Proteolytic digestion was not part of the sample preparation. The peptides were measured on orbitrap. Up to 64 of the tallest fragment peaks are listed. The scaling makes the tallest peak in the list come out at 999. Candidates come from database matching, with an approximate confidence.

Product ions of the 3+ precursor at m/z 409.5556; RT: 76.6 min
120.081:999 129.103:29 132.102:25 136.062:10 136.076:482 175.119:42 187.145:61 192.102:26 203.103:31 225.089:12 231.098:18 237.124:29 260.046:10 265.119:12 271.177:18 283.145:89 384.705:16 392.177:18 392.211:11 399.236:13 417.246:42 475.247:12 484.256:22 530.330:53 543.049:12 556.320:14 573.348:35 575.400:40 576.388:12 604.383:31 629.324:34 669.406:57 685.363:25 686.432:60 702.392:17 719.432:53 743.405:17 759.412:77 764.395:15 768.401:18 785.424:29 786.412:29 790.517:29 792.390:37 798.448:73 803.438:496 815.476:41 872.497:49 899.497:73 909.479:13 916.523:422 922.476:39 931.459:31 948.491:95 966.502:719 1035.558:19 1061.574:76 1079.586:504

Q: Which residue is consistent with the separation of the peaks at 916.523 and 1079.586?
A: The difference is 163.063, which corresponds to tyrosine (Y), residue mass 163.063.

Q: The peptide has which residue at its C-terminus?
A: The residue is leucine or isoleucine (L/I).

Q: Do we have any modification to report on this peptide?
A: None.

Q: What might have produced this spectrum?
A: FYTERLERL
ID confidence: very high

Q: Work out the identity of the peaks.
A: 120.08 = F immonium; 1079.59 = y8; 136.08 = Y immonium; 916.52 = y7; 283.15 = a2; 1061.57 = y8-H2O; 798.45 = y6-NH3; 899.50 = y7-NH3; 686.43 = y5; 669.41 = y5-NH3; 530.33 = y4; 417.25 = y3; 815.48 = y6; 203.10 = int. TE-CO; 237.12 = int. YT-CO; 132.10 = y1; 271.18 = y2-NH3; 231.10 = int. TE; 399.24 = y3-H2O; 265.12 = int. YT

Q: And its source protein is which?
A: Gamma-tubulin complex component 2 (TUBGCP2, Q9BSJ2), residues 864 to 872.